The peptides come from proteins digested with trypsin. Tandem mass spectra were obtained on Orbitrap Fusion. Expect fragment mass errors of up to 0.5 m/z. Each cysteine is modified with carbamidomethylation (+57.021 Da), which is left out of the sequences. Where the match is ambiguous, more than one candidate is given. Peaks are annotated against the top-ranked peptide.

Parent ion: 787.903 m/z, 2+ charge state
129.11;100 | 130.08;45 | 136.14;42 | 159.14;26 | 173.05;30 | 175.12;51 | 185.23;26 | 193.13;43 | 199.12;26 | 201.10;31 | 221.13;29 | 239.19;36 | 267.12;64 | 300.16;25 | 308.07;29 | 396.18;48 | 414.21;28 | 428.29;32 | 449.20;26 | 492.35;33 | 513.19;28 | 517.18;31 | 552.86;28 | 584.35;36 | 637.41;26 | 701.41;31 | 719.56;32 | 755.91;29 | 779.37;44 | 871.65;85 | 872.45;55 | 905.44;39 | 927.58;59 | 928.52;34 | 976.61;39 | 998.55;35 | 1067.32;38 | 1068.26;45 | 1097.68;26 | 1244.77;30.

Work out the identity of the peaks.
* 175.12 = y1 +R
* 492.35 = y4 +GLM(ox)
* 719.56 = y13^2
* 267.12 = b2 +HE
* 414.21 = b3 +F
* 513.19 = b4 +V
* 584.35 = b5 +A
* 428.29 = b8^2 +TAV
* 396.18 = b3-H2O
* 239.19 = a2
* 779.37 = prec-H2O^2

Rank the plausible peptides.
{"HEFVATAVIDGLM(ox)R": 0.99}

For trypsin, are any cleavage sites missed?
Missed cleavages: none.

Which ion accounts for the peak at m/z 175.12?
The peak at m/z 175.12 comes from y1, that is, the last residue (R), charge 1+.

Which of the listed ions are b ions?
b2, b3, b4, b5 and b8.